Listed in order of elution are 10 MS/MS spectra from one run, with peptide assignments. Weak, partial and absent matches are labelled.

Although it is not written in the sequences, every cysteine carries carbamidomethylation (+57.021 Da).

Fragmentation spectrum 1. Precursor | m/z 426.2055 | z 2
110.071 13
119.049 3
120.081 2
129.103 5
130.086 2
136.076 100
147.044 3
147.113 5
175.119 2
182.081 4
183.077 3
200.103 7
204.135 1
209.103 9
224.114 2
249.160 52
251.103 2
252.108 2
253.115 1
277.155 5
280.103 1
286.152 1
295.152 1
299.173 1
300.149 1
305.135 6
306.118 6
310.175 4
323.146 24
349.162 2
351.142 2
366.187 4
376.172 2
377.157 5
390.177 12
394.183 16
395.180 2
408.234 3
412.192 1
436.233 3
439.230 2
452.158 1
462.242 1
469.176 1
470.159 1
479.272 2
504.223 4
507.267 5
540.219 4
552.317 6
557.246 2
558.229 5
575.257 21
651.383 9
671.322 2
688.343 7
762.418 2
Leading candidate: YIANHAY (0.99)
Intensity explained: 72%
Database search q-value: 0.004
Neutral mass: 850.396 Da
Fragment annotation: y1 (182.081); y2 (253.115); y3 (390.177); y4 (504.223); y5 (575.257); y6 (688.343); b2 (277.155); b5²⁺ (300.149); y5-NH3 (558.229); y6-NH3 (671.322); a2 (249.160); int(HA) (209.103); int(NH-CO) (224.114); int(NH) (252.108); int(IAN) (299.173); int(ANH) (323.146); int(ANHA) (394.183); int(IANH) (436.233); imm. H (110.071); imm. Y (136.076)

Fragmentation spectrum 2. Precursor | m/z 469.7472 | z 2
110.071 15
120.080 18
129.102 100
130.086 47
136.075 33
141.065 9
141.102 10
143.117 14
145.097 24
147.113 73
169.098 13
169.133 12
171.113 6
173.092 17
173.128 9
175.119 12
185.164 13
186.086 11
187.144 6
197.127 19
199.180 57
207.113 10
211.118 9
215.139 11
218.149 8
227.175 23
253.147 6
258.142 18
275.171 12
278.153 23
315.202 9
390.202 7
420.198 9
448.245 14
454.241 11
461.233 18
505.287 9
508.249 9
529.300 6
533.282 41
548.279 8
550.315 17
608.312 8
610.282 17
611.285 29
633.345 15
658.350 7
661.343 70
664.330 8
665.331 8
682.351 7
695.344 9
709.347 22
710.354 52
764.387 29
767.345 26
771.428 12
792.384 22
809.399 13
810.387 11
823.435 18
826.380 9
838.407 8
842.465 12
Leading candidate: [+43.0058]-GRYLQMK (0.70)
Neutral mass: 937.480 Da
Fragment annotation: y1 (147.113); y2 (278.153); b3 (420.198); b4 (533.282); b5 (661.343); b6 (792.384); y1-H2O (129.102); y1-NH3 (130.086); y5-NH3 (665.331); b4-H2O²⁺ (258.142); a4 (505.287); a5 (633.345); a6 (764.387); prec-NH3²⁺ (461.233); imm. Y (136.075)

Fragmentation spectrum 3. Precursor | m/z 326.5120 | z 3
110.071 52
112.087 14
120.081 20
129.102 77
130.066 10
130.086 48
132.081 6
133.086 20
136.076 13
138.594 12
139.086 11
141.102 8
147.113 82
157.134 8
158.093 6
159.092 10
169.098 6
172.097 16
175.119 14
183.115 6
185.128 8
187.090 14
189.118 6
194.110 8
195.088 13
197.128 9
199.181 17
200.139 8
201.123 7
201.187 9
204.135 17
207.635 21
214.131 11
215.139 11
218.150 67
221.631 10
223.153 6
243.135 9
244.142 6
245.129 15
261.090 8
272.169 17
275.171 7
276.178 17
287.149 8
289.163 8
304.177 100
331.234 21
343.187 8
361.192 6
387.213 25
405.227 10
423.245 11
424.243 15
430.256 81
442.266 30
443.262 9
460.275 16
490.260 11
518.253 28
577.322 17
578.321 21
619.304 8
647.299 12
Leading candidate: RFT[-18.0106]MELAK (0.85)
Intensity explained: 54%
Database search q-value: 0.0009
Neutral mass: 976.514 Da
Fragment annotation: y1 (147.113); y2 (218.150); y3 (331.234); y4 (460.275); b2 (304.177); b3 (387.213); b3²⁺ (194.110); b4 (518.253); b5 (647.299); y1-H2O (129.102); y1-NH3 (130.086); y2-H2O (200.139); y2-NH3 (201.123); y4-H2O (442.266); b2-NH3 (287.149); a2 (276.178); a4 (490.260); a5 (619.304); int(LA-CO) (157.134); int(LA) (185.128); int(EL-CO) (215.139); int(EL) (243.135); int(ME) (261.090); imm. R-NH3 (112.087); imm. F (120.081)

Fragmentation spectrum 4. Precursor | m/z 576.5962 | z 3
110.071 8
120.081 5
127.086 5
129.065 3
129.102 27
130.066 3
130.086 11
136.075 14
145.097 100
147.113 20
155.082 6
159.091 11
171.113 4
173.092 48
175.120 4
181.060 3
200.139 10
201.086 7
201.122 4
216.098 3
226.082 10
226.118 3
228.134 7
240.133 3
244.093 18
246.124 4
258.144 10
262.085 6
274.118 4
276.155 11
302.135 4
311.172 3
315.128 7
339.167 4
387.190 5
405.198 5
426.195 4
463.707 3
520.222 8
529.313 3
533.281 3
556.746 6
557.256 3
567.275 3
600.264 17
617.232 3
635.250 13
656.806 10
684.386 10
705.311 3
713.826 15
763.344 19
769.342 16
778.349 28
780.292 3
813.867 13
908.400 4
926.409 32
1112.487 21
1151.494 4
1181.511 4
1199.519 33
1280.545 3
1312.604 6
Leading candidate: TAENLSWYKDDEEK (0.99)
Intensity explained: 87%
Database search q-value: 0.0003
Neutral mass: 1726.767 Da
Fragment annotation: y1 (147.113); y2 (276.155); y3 (405.198); y4 (520.222); y5 (635.250); y6 (763.344); y7 (926.409); y7²⁺ (463.707); y8 (1112.487); y8²⁺ (556.746); y9 (1199.519); y9²⁺ (600.264); y10 (1312.604); y10²⁺ (656.806); y11²⁺ (713.826); y12²⁺ (778.349); y13²⁺ (813.867); b2 (173.092); b3 (302.135); y1-H2O (129.102); y1-NH3 (130.086); y2-H2O (258.144); y2-NH3²⁺ (130.066); y3-H2O (387.190); y7-H2O (908.400); y9-H2O (1181.511); y11-NH3²⁺ (705.311); y12-H2O²⁺ (769.342); b2-H2O (155.082); a2 (145.097); int(NL-CO) (200.139); int(AE) (201.086); int(LS) (201.122); int(EN-CO) (216.098); int(EN-H2O) (226.082); int(NL) (228.134); int(EN) (244.093); int(SW-CO) (246.124); int(SW) (274.118); int(AEN) (315.128); imm. Y (136.075); imm. W (159.091)

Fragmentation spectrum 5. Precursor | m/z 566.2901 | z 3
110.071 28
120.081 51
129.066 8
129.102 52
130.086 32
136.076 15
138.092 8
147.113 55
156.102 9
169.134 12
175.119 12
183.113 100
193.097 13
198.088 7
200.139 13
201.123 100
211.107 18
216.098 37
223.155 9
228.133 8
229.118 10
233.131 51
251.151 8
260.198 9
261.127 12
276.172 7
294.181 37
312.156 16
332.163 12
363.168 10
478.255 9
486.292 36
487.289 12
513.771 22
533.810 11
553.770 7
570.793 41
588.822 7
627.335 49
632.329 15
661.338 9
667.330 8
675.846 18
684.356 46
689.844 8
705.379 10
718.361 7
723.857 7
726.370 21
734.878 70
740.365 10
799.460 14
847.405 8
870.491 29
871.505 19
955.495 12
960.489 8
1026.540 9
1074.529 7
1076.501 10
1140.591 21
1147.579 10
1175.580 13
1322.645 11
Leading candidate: EVTNLNAYRENVFK (0.99)
Intensity explained: 56%
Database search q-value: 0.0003
Species: Mus musculus
Neutral mass: 1695.848 Da
Fragment annotation: y1 (147.113); y2 (294.181); y7 (955.495); y7²⁺ (478.255); y8 (1026.540); y8²⁺ (513.771); y9²⁺ (570.793); y10²⁺ (627.335); y11²⁺ (684.356); y12²⁺ (734.878); b2 (229.118); y1-H2O (129.102); y1-NH3 (130.086); y2-H2O (276.172); y11-NH3²⁺ (675.846); y12-NH3²⁺ (726.370); b2-H2O (211.107); b3-H2O (312.156); a2 (201.123); int(TN-H2O) (198.088); int(NL-CO) (200.139); int(TN) (216.098); int(NL) (228.133); imm. F (120.081); imm. Y (136.076)

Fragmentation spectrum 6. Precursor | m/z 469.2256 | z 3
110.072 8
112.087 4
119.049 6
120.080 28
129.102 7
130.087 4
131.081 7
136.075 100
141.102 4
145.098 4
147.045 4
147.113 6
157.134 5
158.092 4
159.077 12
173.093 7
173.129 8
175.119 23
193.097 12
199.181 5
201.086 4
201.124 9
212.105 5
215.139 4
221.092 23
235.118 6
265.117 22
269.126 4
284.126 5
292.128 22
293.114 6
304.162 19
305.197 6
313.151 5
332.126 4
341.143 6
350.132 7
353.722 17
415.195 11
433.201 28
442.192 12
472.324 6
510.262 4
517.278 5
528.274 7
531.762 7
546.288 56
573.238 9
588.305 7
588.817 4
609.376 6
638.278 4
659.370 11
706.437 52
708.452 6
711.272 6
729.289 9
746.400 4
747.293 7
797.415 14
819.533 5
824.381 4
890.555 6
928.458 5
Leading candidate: TGTAEMS[-18.0106]SILEER (0.35) / TGT[-18.0106]AEMSSILEER (0.30) / TGTAE[-18.0106]MSSILEER (0.15)
Neutral mass: 1404.655 Da
Fragment annotation, assuming the first: y1 (175.119); y2 (304.162); y3 (433.201); y4 (546.288); y5 (659.370); y6 (746.400); b2 (159.077); b8 (747.293); y1-NH3 (158.092); y3-H2O (415.195); y4-H2O (528.274); y7-H2O (797.415); y8-H2O (928.458); b4-H2O (313.151); b5-H2O (442.192); b6-H2O (573.238); b8-H2O (729.289); a2 (131.081); int(AEM) (332.126); imm. R-NH3 (112.087)

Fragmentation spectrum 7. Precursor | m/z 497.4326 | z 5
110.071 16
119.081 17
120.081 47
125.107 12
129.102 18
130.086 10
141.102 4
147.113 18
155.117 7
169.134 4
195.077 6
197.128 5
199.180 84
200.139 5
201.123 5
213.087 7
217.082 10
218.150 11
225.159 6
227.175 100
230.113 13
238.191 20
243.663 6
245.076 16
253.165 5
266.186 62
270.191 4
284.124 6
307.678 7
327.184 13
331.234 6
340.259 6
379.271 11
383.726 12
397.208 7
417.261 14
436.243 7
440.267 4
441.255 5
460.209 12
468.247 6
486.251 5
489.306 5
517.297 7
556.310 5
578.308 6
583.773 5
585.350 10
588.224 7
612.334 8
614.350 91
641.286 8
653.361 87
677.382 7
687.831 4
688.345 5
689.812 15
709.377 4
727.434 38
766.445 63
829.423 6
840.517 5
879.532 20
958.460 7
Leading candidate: LRFPAEDEFPDLS[+27.9949]SHNNHMAK (0.45) / LRFPAEDEFPDLSS[+27.9949]HNNHMAK (0.45)
Species: Mus musculus
Neutral mass: 2482.127 Da
Fragment annotation, assuming the first: y1 (147.113); y2 (218.150); y4 (486.251); y10²⁺ (583.773); y11²⁺ (641.286); y12²⁺ (689.812); y12³⁺ (460.209); b2 (270.191); b3 (417.261); b5 (585.350); b7 (829.423); b8 (958.460); y1-H2O (129.102); y1-NH3 (130.086); y2-H2O (200.139); y2-NH3 (201.123); b2-NH3 (253.165); imm. H (110.071); imm. F (120.081)

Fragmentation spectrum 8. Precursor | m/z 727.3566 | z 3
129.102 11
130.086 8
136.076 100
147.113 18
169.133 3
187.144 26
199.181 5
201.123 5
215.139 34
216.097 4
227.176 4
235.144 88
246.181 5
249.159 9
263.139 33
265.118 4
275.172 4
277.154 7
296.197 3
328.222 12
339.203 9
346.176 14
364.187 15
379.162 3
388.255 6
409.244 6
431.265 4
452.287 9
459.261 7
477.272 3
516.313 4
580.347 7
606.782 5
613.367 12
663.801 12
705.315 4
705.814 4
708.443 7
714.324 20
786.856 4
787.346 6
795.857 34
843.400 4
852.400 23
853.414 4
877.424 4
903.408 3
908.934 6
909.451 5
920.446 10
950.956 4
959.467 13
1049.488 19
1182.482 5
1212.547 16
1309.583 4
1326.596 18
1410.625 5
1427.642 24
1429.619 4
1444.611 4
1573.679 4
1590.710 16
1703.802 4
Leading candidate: YVTLIYTNYENGKN[-17.0265]DYVK (0.35) / YVTLIYTNYEN[-17.0265]GKNDYVK (0.35)
Neutral mass: 2179.048 Da
Fragment annotation, assuming the first: y1 (147.113); y2 (246.181); y3 (409.244); y8 (920.446); y9 (1049.488); y10 (1212.547); y10²⁺ (606.782); y11 (1326.596); y11²⁺ (663.801); y12 (1427.642); y12²⁺ (714.324); y13 (1590.710); y13²⁺ (795.857); y14 (1703.802); y14²⁺ (852.400); y15²⁺ (908.934); y16²⁺ (959.467); b2 (263.139); b3 (364.187); b4 (477.272); y1-H2O (129.102); y1-NH3 (130.086); y12-NH3 (1410.625); y12-H2O²⁺ (705.315); y12-NH3²⁺ (705.814); y13-NH3 (1573.679); y13-H2O²⁺ (786.856); y13-NH3²⁺ (787.346); y14-H2O²⁺ (843.400); y16-NH3²⁺ (950.956); b3-H2O (346.176); b4-H2O (459.261); a2 (235.144); int(TL-CO) (187.144); int(LI-CO) (199.181); int(VT) (201.123); int(TL) (215.139); int(TN) (216.097); int(LI) (227.176); int(IY-CO) (249.159); int(YT) (265.118); int(IY) (277.154); int(TLI) (328.222); int(YTN) (379.162); imm. Y (136.076)

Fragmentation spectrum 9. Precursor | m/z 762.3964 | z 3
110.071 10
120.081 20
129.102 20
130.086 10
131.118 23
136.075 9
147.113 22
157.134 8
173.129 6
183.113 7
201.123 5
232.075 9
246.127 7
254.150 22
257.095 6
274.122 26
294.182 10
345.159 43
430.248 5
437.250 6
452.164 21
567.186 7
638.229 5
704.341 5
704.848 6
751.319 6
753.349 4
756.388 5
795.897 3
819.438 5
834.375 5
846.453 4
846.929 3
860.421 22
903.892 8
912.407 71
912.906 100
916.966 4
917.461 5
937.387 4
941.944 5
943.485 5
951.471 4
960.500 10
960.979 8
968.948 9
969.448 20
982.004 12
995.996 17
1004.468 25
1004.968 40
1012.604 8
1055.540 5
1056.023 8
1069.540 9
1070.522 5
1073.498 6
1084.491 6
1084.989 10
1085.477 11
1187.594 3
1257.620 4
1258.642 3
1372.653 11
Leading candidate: FRVAGINACGRGPFSEISAFK selected as M+1 (0.85)
Intensity explained: 21%
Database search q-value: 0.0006
Neutral mass: 2284.167 Da (M+1 peak)
Fragment annotation: y1 (147.113); y2 (294.182); y3²⁺ (183.113); b15²⁺ (795.897); b16²⁺ (860.421); b17²⁺ (916.966); b19²⁺ (995.996); b20²⁺ (1069.540); y1-H2O (129.102); y1-NH3 (130.086); y19-H2O²⁺ (982.004); b18-H2O²⁺ (951.471); prec-NH3³⁺ (756.388); imm. F (120.081); b17²⁺+i (917.461)

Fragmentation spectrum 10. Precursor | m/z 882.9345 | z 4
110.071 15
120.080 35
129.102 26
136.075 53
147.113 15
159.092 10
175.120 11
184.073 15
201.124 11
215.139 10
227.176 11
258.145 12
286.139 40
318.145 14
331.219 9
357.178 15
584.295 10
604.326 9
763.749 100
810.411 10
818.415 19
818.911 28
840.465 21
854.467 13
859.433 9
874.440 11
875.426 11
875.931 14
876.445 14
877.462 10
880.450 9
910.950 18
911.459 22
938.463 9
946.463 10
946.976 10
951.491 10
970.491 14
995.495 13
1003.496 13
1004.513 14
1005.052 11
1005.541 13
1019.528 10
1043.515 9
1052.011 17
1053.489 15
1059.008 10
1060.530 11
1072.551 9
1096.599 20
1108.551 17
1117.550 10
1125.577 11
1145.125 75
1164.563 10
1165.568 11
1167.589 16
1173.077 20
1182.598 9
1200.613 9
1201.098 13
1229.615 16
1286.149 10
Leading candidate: ATYATSDFTLLELN[-17.0265]NAANPAFNLFWAGWDRR (0.35)
Neutral mass: 3527.709 Da
Fragment annotation: y1 (175.120); y2 (331.219); y7 (946.463); y13²⁺ (818.415); y14²⁺ (875.426); y15²⁺ (910.950); y17²⁺ (1003.496); y18²⁺ (1052.011); y19²⁺ (1108.551); y20²⁺ (1173.077); y21²⁺ (1229.615); y22²⁺ (1286.149); y20-NH3²⁺ (1164.563); b3-H2O (318.145); b10-H2O (1053.489); imm. F (120.080); imm. Y (136.075); imm. W (159.092); y13²⁺+i (818.911); y14²⁺+i (875.931); y15²⁺+i (911.459)

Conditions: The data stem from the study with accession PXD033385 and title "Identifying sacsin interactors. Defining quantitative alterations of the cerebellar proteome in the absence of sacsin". The study covers Homo sapiens and Mus musculus. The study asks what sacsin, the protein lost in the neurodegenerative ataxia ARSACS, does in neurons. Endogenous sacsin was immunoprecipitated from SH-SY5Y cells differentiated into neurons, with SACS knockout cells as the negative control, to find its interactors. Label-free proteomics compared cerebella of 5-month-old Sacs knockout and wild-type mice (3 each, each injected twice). Sample details: strain: C57BL/6; material: cerebellum; genotype: Sacs knockout; extract: whole tissue lysate (8 M urea); method: Orbitrap Exploris 480. Protease: trypsin. These are HCD spectra.